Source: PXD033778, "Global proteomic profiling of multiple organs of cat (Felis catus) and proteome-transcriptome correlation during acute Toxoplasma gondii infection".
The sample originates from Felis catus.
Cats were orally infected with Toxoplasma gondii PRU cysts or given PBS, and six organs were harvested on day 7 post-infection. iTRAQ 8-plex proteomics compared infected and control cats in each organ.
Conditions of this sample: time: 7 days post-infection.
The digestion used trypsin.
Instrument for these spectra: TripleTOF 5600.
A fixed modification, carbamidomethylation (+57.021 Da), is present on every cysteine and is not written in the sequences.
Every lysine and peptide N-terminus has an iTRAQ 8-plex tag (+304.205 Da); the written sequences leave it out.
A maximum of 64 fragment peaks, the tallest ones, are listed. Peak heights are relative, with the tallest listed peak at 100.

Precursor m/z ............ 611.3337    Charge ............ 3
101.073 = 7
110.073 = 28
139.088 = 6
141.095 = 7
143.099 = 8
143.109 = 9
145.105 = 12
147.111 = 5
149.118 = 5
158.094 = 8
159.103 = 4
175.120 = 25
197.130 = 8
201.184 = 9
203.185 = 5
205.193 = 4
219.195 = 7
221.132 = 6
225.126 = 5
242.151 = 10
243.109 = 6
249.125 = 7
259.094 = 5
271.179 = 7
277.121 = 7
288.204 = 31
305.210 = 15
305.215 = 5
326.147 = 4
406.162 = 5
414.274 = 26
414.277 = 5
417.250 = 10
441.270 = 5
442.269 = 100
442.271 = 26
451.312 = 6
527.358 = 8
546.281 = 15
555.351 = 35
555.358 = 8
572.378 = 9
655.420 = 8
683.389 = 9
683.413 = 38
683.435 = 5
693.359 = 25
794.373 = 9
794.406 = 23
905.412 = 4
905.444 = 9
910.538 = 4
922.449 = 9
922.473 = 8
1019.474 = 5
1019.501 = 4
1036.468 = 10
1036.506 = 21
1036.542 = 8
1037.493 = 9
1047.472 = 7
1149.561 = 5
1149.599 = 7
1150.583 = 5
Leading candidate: HLQINQTFEELR, very high, 99%
Modified residues: only the fixed ones
Formula: C74[13C]7H130N23[15N]O24
Monoisotopic mass: 1830.9895 Da
Order not shown by the fragments: none
Identified fragments: {"110.073": "immonium H", "158.094": "y(1)-NH3", "175.120": "y(1)", "242.151": "internal LQ", "243.109": "internal NQ", "249.125": "internal TF", "259.094": "internal EE", "271.179": "y(2)-NH3", "277.121": "internal FE", "288.204": "y(2)", "305.215": "tag ion", "406.162": "internal FEE", "414.277": "a(1)", "417.250": "y(3)", "442.271": "b(1)", "527.358": "a(2)", "546.281": "y(4)", "555.358": "b(2)", "655.420": "a(3)", "683.413": "b(3)", "693.359": "y(5)", "794.406": "y(6)", "905.444": "y(7)-NH3", "910.538": "b(5)", "922.473": "y(7)", "1019.474": "y(8)-NH3", "1036.506": "y(8)", "1149.599": "y(9)"}